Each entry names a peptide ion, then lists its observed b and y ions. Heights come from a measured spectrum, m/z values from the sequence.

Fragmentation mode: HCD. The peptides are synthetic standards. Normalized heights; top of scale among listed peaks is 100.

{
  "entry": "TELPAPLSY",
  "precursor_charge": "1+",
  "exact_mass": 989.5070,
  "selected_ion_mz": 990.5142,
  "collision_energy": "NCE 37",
  "mz": [182.081, 231.098, 269.113, 344.182, 382.197, 441.234, 479.250, 512.271, 550.287, 609.324, 647.340],
  "int": [15, 100, 50, 19, 12, 12, 73, 2, 8, 1, 5],
  "label": ["y1", "b2", "y2", "b3", "y3", "b4", "y4", "b5", "y5", "b6", "y6"]
}

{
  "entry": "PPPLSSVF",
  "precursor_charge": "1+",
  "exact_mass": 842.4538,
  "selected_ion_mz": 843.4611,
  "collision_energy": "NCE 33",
  "mz": [195.113, 405.250, 492.282, 579.314, 649.356, 678.382, 746.408],
  "int": [10, 13, 7, 4, 14, 9, 100],
  "label": ["b2", "b4", "b5", "b6", "y6", "b7", "y7"]
}

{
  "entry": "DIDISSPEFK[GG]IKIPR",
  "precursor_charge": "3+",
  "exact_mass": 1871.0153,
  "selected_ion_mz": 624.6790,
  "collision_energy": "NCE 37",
  "mz": [175.119, 229.118, 272.172, 344.145, 385.256, 434.790, 457.229, 508.324, 513.351, 572.846, 621.372, 626.435, 664.888, 708.404, 764.946, 822.459, 868.573, 1015.641, 1144.684, 1241.736, 1328.769, 1415.801],
  "int": [11, 66, 68, 61, 34, 5, 2, 24, 36, 7, 100, 39, 24, 19, 3, 5, 23, 27, 15, 31, 5, 7],
  "label": ["y1", "b2", "y2", "b3", "y3", "y6^2", "b4", "y7^2", "y4", "y8^2", "y9^2", "y5", "y10^2", "y11^2", "y12^2", "y13^2", "y6", "y7", "y8", "y9", "y10", "y11"]
}

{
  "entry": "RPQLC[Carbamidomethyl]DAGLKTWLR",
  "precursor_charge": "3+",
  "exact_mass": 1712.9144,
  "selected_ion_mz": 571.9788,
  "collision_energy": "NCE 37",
  "mz": [175.119, 248.156, 254.161, 288.203, 328.171, 352.216, 382.220, 385.684, 408.758, 421.203, 437.269, 449.714, 472.787, 474.282, 495.304, 575.330, 610.316, 620.827, 655.334, 703.425, 770.361, 779.414, 816.509, 841.398, 873.531, 898.420, 944.568, 1011.504, 1059.595, 1139.599, 1219.625, 1332.709],
  "int": [39, 3, 14, 9, 2, 10, 16, 7, 2, 5, 8, 2, 22, 26, 17, 100, 2, 2, 6, 56, 72, 2, 10, 7, 21, 45, 6, 15, 5, 2, 2, 2],
  "label": ["y1", "b4^2", "b2", "y2", "b5^2", "y5^2", "b3", "b6^2", "y6^2", "b7^2", "y7^2", "b8^2", "y8^2", "y3", "b4", "y4", "y10^2", "b11^2", "b5", "y5", "b6", "y13^2", "y6", "b7", "y7", "b8", "y8", "b9", "y9", "b10", "y10", "y11"]
}

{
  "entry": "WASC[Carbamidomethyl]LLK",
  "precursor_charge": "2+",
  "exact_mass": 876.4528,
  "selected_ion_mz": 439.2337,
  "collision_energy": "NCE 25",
  "mz": [147.113, 258.124, 260.197, 345.156, 373.281, 533.312, 618.270, 620.344, 691.381],
  "int": [15, 16, 9, 2, 5, 9, 1, 77, 100],
  "label": ["y1", "b2", "y2", "b3", "y3", "y4", "b5", "y5", "y6"]
}

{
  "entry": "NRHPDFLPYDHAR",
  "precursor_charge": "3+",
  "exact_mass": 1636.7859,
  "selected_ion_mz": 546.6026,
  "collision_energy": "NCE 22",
  "mz": [175.119, 310.649, 379.683, 383.215, 384.183, 408.210, 436.225, 440.725, 489.251, 498.242, 509.759, 570.783, 615.799, 620.290, 628.296, 661.305, 684.328, 732.344, 758.358, 762.379, 767.358, 871.442, 880.442, 1018.510],
  "int": [3, 18, 83, 7, 53, 13, 7, 100, 7, 6, 8, 2, 16, 6, 5, 8, 1, 2, 95, 1, 12, 3, 32, 3],
  "label": ["y1", "b5^2", "y6^2", "y3", "b6^2", "b3", "y7^2", "b7^2", "b8^2", "y4", "y8^2", "b9^2", "y10^2", "b5", "b10^2", "y5", "y11^2", "b12^2", "y6", "y12^2", "b6", "y7", "b7", "y8"]
}

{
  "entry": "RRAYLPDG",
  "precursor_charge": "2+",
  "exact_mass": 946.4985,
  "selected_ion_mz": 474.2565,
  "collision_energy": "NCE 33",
  "mz": [191.066, 274.159, 288.119, 330.701, 379.227, 384.247, 401.203, 436.741, 547.310, 660.394, 791.405],
  "int": [2, 7, 49, 14, 8, 1, 3, 100, 4, 8, 3],
  "label": ["y2", "b4^2", "y3", "b5^2", "b6^2", "b3", "y4", "b7^2", "b4", "b5", "y7"]
}